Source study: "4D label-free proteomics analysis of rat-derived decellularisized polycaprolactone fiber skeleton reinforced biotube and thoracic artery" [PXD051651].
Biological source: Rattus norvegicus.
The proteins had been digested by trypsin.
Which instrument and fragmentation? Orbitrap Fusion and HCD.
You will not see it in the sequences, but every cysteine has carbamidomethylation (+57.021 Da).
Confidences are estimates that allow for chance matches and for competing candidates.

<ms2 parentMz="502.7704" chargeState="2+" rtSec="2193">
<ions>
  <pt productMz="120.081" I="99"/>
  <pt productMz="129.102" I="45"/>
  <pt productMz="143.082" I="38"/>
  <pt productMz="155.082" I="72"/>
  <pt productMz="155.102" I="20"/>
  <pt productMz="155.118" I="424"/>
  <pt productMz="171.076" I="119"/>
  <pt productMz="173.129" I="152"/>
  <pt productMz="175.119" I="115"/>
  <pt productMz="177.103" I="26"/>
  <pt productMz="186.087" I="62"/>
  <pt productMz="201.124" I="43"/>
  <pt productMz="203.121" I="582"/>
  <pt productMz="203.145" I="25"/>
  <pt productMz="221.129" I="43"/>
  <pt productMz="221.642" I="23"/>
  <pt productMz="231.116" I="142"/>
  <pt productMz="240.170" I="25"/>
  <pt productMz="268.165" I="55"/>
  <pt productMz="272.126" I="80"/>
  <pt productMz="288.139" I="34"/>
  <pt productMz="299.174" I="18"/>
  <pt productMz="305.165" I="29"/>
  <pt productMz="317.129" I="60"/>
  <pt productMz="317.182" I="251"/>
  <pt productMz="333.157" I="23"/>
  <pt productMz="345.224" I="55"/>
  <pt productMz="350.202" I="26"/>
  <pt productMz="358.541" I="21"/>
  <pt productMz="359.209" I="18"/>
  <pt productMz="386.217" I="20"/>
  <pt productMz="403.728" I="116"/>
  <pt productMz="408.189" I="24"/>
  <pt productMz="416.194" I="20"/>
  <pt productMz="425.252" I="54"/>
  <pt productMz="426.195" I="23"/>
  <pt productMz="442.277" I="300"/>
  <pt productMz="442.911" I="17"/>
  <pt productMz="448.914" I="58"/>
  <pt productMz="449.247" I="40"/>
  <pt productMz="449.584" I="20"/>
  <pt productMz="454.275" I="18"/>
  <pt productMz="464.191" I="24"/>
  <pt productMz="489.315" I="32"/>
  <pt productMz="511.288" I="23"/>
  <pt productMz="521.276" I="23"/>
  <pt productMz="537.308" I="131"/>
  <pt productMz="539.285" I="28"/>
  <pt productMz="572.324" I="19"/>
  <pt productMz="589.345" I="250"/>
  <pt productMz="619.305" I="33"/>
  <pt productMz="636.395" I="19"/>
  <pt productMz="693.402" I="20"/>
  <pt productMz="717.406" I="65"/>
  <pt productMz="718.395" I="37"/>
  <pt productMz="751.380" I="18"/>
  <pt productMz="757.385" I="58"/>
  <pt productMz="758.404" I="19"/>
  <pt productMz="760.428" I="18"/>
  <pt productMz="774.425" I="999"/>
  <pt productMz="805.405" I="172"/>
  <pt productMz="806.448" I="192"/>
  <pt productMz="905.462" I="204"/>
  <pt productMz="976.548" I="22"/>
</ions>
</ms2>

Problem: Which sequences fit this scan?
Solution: VMGQFPAVR, probability 99%

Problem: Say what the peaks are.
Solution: 175.12 y1; 345.22 y3; 442.28 y4; 221.64 y4++; 589.35 y5; 717.41 y6; 359.21 y6++; 774.43 y7; 905.46 y8; 231.12 b2; 288.14 b3; 416.19 b4; 425.25 y4-NH3; 572.32 y5-NH3; 203.12 a2; 186.09 int GQ; 268.17 int PAV; 317.13 int MGQ; 333.16 int GQF; 120.08 Imm-F

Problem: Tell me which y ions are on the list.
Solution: y1, y3, y4, y5, y6, y7 and y8.